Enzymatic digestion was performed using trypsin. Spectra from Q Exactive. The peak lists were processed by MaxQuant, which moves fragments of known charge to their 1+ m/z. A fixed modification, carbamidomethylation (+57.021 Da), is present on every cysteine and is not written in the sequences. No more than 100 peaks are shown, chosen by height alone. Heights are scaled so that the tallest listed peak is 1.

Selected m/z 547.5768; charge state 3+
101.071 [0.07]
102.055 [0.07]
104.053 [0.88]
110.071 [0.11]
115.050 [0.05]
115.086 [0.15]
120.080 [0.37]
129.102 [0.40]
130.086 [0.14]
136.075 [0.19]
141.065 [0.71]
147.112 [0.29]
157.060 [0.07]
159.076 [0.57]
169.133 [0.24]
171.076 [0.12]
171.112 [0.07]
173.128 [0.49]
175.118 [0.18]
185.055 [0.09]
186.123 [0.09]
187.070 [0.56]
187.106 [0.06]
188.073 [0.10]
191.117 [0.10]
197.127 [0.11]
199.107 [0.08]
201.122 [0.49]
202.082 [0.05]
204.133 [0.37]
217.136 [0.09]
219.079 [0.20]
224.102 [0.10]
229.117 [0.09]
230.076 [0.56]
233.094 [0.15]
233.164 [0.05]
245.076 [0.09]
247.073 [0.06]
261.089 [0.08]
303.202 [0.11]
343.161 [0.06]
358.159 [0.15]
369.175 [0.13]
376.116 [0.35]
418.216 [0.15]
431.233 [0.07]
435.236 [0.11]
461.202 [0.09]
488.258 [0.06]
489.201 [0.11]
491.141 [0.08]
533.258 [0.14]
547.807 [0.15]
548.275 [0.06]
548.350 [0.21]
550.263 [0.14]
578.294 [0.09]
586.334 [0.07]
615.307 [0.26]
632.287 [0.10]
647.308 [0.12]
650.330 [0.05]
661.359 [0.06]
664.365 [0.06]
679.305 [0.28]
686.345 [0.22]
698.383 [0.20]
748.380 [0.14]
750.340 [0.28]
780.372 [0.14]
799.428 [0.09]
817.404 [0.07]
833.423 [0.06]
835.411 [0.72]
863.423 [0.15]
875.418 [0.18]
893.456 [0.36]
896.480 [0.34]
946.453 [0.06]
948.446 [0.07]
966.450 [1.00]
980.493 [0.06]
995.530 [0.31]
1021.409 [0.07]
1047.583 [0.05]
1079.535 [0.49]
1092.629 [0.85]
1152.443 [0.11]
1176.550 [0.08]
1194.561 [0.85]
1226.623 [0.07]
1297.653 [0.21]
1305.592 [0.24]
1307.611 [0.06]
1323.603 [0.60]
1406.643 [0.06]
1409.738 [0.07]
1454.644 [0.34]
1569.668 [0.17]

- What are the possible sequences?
  ADMEDLMSSKDDVGK
Confidence in the match: firm, 99%
Lower-ranked matches: -

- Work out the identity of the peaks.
  y9: 966.450
Imm-M: 104.053
y11: 1194.561
y8: 835.411
y12: 1323.603
a2: 159.076
b2: 187.070
y10: 1079.535
y1-H2O: 129.102
y2: 204.133
internal DME: 376.116
y13: 1454.644
y1: 147.112
y12-H2O: 1305.592
y14: 1569.668
internal EDL: 358.159
y7: 748.380
y1-NH3: 130.086
y5: 533.258
internal MEDL: 489.201
y3: 303.202
b2 isotope: 188.073
y2-H2O: 186.123
internal DMED: 491.141
y11-H2O: 1176.550
y8-H2O: 817.404
Imm-E: 102.055
y9-H2O: 948.446
y2-NH3: 187.106